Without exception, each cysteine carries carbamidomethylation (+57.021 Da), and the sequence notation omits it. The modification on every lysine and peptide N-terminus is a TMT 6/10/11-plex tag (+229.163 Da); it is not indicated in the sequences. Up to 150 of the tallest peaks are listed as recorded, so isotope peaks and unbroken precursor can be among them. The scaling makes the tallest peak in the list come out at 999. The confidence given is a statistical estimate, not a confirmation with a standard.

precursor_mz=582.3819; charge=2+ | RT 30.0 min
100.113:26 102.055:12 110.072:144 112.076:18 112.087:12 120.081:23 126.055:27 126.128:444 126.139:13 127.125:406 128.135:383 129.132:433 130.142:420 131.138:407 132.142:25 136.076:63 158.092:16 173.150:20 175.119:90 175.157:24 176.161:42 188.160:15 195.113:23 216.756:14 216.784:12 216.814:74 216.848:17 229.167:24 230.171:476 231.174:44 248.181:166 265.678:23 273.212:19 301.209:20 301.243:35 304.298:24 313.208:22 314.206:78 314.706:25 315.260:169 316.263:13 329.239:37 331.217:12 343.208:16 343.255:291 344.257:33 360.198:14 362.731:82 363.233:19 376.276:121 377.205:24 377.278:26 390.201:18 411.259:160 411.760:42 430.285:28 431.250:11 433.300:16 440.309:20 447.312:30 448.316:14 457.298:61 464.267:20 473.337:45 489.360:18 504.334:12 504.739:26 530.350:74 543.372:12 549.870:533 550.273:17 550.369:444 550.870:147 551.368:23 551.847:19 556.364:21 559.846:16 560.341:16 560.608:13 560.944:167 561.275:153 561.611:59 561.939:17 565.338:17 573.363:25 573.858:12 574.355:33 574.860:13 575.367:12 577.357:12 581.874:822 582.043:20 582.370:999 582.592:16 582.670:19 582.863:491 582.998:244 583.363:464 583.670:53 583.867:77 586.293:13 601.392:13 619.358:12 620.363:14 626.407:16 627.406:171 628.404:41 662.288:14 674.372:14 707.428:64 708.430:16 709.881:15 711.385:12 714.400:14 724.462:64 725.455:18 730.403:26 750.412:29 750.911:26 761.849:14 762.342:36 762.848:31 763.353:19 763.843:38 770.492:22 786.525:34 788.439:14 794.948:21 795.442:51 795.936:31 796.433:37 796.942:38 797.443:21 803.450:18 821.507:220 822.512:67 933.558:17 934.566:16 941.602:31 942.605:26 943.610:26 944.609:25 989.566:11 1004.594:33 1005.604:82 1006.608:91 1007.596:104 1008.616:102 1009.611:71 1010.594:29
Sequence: IPPPPGK
Match probability: 0.99
Mods: only the fixed ones
Formula: C50[13C]8H96N10[15N]2O12
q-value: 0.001
Protein match: Telomerase protein component 1 (Tep1, O08653)
Protein positions: 878-884
Protein's organism: Rattus norvegicus
Residues whose order the peaks leave open: none
Peak annotations: 126.128 = tag reporter; 127.125 = tag reporter; 128.135 = tag reporter; 129.132 = tag reporter; 130.142 = tag reporter; 131.138 = tag reporter; 132.142 = tag reporter iso1; 230.171 = cleaved tag; 231.174 = cleaved tag iso1; 314.206 = y4^2+; 314.706 = y4^2+ iso1; 315.260 = a1; 316.263 = a1 iso1; 343.255 = b1; 344.257 = b1 iso1; 362.731 = y5^2+; 363.233 = y5^2+ iso1; 376.276 = y1; 377.278 = y1 iso1; 411.259 = y6^2+; 411.760 = y6^2+ iso1; 433.300 = y2; 440.309 = b2; 530.350 = y3; 627.406 = y4; 628.404 = y4 iso1; 707.428 = y5-17; 708.430 = y5-17 iso1; 724.462 = y5; 821.507 = y6; 822.512 = y6 iso1

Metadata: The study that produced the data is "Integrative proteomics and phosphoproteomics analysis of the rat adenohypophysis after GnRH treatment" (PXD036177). Organism(s): Rattus norvegicus. Sample details: material: adenohypophysis; multiplexed conditions: negative control and GnRH (gonadorelin) treated. Digest: trypsin. Fragmentation by HCD; spectra measured on Q Exactive HF.